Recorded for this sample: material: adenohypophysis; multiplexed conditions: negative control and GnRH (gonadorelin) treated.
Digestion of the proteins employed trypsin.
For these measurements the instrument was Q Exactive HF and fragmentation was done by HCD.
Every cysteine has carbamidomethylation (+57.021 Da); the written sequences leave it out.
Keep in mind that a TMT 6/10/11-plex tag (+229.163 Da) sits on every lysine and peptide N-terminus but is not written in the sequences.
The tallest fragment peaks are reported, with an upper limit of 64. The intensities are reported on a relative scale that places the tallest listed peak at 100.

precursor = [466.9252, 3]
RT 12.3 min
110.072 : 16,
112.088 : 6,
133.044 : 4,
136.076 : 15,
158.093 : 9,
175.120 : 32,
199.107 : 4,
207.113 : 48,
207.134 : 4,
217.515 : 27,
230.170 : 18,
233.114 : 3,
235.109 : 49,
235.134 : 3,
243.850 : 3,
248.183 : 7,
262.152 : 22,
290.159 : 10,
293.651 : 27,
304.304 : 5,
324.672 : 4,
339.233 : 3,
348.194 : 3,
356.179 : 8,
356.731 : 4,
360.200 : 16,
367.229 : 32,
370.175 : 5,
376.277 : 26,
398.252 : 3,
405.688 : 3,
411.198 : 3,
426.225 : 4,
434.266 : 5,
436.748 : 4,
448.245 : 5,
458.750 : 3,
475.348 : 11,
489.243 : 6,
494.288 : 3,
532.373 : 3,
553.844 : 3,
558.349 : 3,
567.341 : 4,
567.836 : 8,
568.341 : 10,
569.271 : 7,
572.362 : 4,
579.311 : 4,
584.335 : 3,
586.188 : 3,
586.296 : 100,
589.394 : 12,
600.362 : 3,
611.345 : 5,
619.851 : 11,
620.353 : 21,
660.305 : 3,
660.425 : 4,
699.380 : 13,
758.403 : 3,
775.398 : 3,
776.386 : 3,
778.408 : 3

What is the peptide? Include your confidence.
HPDCANVK (99%)

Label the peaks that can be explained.
imm(H) (110.07), imm(C(cam)) (133.04), whole tag (230.17), b3++ (290.16), a1+ (339.23), b1+ (367.23), b4++ (370.18), y1+ (376.28), b5++ (405.69), y2+ (475.35), y3-NH3+ (572.36), b3+ (579.31), y3+ (589.39), y4+ (660.43)

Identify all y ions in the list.
y1, y2, y3 and y4.

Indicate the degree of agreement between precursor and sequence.
Error in ppm: +3.3 (calculated m/z 466.9236).

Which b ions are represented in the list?
b1, b3, b4 and b5.

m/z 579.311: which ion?
The peak at m/z 579.311 belongs to b3+, i.e. the first 3 residues (HPD), charge 1+.